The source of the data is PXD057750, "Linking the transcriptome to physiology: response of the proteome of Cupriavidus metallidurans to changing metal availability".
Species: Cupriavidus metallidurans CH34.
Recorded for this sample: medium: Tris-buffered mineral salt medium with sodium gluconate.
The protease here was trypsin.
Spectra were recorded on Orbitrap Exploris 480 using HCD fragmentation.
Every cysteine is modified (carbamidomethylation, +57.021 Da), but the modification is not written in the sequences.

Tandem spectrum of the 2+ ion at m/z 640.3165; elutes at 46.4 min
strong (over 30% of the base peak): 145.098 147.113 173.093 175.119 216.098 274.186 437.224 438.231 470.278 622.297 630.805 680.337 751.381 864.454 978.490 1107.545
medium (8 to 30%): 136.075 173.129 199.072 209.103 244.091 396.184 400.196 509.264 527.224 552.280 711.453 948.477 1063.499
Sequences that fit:
1. TAENLAQYDVR	0.99
Elemental formula: C54H86N16O20 | Error: -1.5 ppm | Bond coverage: 8 of 10 | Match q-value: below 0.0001 | Measured neutral mass: 1278.618 Da | Order taken from the database: T1-A2, Y8-D9
Annotation:
136.08	immonium Y
145.10	a2
173.09	b2
175.12	y1
216.10	EN-CO internal
244.09	EN internal
274.19	y2
552.28	y4
680.34	y5
751.38	y6
864.45	y7
978.49	y8
1107.55	y9